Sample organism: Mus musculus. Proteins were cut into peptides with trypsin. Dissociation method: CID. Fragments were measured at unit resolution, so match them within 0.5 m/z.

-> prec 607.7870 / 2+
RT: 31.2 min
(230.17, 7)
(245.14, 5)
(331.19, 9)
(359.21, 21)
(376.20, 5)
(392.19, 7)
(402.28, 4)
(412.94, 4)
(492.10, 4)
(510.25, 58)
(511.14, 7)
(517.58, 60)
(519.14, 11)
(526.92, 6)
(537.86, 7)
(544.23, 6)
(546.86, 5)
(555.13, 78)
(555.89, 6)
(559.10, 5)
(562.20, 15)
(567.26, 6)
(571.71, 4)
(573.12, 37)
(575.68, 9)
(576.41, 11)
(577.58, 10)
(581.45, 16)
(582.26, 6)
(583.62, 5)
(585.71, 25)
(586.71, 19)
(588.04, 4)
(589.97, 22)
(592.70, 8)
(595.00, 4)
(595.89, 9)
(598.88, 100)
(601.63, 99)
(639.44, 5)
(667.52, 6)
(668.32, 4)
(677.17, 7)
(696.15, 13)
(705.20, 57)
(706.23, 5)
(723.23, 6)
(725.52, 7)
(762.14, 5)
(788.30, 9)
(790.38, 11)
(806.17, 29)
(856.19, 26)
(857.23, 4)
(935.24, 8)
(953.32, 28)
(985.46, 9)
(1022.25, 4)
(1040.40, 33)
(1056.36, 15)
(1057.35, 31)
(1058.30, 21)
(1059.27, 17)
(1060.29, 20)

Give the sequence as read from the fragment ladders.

The precursor sits at m/z 607.7870 with charge 2+, so the neutral mass is 1213.559 Da.

Here is the y series, read from the C-terminus and starting from water plus a proton (19.018):
y(n) 510.25: +491.23 = a stretch that the mass alone does not identify
y(n) 696.15: +185.90 = perhaps W, or A + D, or E + G, or S + V (order unknown)
y(n) 856.19: +160.04 = C(+57.02)
Step from the last y ion to MH+: 358.38 = E with the terminal +229.16

The b series is read from the N-terminus and starts from a proton (1.007):
b1 359.21: +358.20 = E with the terminal +229.16
b2 519.14: +159.93 = C(+57.02)
b3 576.41: +57.27 = G
b4 705.20: +128.79 = E
b5 806.17: +100.97 = T
b6 953.32: +147.15 = F
b7 1040.40: +87.08 = S
Last b ion to whole peptide (MH+, less water): 156.16 = R

Sequence matched: (tmt)-EC(cam)GETFSR (theoretical mass 1213.560 Da).

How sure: 0.99
Fragment assignments:
mz,ion
510.25,y4
696.15,y6
856.19,y7
359.21,b1
519.14,b2
576.41,b3
705.20,b4
806.17,b5
953.32,b6
1040.40,b7
245.14,y2-NH3
392.19,y3-NH3
492.10,y4-H2O
788.30,b5-H2O
935.24,b6-H2O
1022.25,b7-H2O
331.19,a1
677.17,a4
598.88,p-H2O 2+
511.14,y4 13C
706.23,b4 13C
857.23,y7 13C